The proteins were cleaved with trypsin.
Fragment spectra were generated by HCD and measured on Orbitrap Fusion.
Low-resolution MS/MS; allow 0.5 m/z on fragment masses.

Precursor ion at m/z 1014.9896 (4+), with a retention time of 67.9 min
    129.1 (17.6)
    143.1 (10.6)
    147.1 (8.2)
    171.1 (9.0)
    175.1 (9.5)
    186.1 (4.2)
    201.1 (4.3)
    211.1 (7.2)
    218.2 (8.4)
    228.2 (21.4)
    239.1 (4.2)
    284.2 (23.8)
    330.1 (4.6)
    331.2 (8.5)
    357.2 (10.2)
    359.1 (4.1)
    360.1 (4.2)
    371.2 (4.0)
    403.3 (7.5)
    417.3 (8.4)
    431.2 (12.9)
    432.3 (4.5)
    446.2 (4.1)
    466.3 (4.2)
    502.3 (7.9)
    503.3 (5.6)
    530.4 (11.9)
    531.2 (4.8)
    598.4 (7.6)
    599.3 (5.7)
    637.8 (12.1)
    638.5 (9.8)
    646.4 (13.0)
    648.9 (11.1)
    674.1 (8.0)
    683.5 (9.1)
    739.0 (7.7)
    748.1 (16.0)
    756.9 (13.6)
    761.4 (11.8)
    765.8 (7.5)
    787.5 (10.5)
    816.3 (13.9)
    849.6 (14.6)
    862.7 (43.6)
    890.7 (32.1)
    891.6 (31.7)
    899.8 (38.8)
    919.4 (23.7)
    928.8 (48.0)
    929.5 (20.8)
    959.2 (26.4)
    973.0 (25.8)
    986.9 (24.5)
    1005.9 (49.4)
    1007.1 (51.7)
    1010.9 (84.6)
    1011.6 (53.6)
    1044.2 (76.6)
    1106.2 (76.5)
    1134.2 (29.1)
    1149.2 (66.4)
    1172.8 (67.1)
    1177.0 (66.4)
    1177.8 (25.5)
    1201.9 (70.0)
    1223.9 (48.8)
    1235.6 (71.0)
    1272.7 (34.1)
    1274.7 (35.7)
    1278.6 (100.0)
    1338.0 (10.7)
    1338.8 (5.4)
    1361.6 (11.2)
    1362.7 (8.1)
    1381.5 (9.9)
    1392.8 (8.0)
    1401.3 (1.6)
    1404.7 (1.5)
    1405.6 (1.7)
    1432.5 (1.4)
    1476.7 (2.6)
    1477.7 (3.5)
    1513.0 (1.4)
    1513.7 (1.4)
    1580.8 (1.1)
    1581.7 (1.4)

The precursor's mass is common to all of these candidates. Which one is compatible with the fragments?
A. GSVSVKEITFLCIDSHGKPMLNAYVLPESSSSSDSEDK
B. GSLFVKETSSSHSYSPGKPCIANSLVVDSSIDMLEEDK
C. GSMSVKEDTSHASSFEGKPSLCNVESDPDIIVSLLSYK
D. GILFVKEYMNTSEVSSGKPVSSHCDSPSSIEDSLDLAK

Result: D, GILFVKEYMNTSEVSSGKPVSSHCDSPSSIEDSLDLAK. Count the b and y ions that match: 5 for A, 6 for B, 7 for C and 35 for D.

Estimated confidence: 99%
Fragment annotation: 1010.9: precursor-H2O++++; 1044.2: y20++; 1177.0: y33+++; 1223.9: y24++; 928.8: b26+++; 899.8: b25+++; 1274.7: y12+; 890.7: y8+; 1134.2: y32+++; 284.2: b3+; 129.1: y1-H2O+; 816.3: y24+++; 756.9: b13++; 646.4: y6+; 431.2: b4+; 530.4: b5+; 761.4: y7+; 1361.6: y13+; 648.9: b11++; 1338.0: y26++; 787.5: b7+ or y23+++; 1381.5: y27++; 171.1: b2+; 331.2: y3+; 218.2: y2+; 147.1: y1+; 1362.7: y13+ 13C; 739.0: y14++; 598.4: b10++; 531.2: b5+ 13C; 330.1: b6++; 432.3: b4+ 13C; 1476.7: y14+; 1513.0: b13+